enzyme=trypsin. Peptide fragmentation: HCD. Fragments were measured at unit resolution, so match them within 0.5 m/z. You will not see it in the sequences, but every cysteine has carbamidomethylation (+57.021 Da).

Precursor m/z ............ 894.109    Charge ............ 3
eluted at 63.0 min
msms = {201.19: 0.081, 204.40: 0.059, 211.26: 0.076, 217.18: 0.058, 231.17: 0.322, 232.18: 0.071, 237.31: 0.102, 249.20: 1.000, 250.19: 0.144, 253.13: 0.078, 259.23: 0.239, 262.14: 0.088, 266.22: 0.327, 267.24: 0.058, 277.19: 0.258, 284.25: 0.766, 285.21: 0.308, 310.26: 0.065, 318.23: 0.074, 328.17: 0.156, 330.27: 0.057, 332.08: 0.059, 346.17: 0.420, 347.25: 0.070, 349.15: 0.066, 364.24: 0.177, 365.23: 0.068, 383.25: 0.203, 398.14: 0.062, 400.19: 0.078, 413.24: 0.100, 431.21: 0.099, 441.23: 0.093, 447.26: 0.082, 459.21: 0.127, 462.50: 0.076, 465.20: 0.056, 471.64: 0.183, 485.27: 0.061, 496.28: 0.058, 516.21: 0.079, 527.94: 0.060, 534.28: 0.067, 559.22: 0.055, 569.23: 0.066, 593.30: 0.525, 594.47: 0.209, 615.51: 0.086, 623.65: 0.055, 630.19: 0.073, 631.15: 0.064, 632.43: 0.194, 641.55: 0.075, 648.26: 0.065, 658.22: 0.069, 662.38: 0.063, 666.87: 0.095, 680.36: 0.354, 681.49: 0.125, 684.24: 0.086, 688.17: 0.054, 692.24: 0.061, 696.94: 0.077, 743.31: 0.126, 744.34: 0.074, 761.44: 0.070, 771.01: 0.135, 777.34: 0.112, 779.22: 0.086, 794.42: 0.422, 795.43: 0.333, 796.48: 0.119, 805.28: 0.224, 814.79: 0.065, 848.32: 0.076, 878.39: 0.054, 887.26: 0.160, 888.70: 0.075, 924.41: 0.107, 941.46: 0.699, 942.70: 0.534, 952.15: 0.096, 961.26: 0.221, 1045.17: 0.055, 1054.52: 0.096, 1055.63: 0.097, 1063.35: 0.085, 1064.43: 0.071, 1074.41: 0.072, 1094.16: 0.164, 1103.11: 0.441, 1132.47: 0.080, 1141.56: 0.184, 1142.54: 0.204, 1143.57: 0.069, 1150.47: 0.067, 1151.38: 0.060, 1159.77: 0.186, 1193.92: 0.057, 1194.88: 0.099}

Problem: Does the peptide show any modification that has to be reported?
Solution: The answer is no.

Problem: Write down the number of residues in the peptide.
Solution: The peptide is 23 residues long.

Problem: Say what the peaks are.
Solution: 284.25 is y2 +HK, 383.25 is y3 +V, 496.28 is y4 +L, 593.30 is y5 +P, 680.36 is y6 +S, 794.42 is y7 +N, 941.46 is y8 +F, 1054.52 is y9 +I, 1141.56 is y10 +S, 887.26 is y15^2, 277.19 is b2 +EF, 364.24 is b3 +S, 534.28 is b5 +LG, 648.26 is b6 +N, 266.22 is y2-H2O, 662.38 is y6-H2O, 346.17 is b3-H2O, 459.21 is b4-H2O, 516.21 is b5-H2O, 743.31 is b7-H2O, 1142.54 is b10-H2O, 1132.47 is a10, 805.28 is b14-NH3^2 or b14-H2O^2, 594.47 is y5 isotope, 681.49 is y6 isotope

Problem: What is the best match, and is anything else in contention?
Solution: EFSLGNIFHDSYESIFNSPLVHK (0.99)

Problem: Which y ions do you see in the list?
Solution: y2, y3, y4, y5, y6, y7, y8, y9, y10 and y15.